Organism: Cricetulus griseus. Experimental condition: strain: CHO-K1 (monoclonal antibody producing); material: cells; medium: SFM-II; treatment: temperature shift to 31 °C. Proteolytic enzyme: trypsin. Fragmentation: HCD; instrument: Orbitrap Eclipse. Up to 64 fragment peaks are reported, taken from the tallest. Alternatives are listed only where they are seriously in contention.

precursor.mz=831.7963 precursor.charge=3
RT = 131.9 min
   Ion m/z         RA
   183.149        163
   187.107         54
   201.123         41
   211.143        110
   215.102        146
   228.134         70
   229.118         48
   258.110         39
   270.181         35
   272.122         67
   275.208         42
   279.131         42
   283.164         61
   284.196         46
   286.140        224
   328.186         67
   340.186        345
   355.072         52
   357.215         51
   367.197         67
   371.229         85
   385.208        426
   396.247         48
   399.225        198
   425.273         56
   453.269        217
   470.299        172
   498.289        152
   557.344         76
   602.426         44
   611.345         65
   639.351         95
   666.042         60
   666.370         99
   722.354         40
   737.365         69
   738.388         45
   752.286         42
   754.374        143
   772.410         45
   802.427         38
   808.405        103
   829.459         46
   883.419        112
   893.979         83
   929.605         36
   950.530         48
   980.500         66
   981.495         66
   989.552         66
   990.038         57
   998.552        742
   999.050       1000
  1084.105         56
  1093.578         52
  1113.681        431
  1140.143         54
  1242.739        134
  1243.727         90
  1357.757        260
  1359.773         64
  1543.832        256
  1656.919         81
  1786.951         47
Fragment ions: 275.21 y2+ +KK, 602.43 y5+ +TLL, 929.61 y8+ +VEV, 1113.68 y10+ +PS, 557.34 y10++, 1242.74 y11+ +E, 1357.76 y12+ +D, 1543.83 y13+ +W, 772.41 y13++, 1656.92 y14+ +L, 998.55 y17++ +PLE, 1140.14 y20++ +LGI, 215.10 b2+ +VD, 328.19 b3+ +L, 385.21 b4+ +G, 498.29 b5+ +I, 989.55 y17-H2O++, 990.04 y17-NH3++, 367.20 b4-H2O+, 187.11 a2+, 357.22 a4+, 470.30 a5+, 183.15 int IP-CO, 201.12 int VT, 211.14 int IP, 229.12 int DL, 284.20 int LGI, 286.14 int DLG, 340.19 int PLE, 399.23 int DLGI, 453.27 int IPLE, 639.35 int PLELW, 754.37 int PLELWD, 999.05 y17++ M+1
Possible identities:
- VDLGIPLELWDEPSVEVTLLKK 0.99
Monoisotopic mass: 2492.3778 Da; Cleavages seen: 12 of 21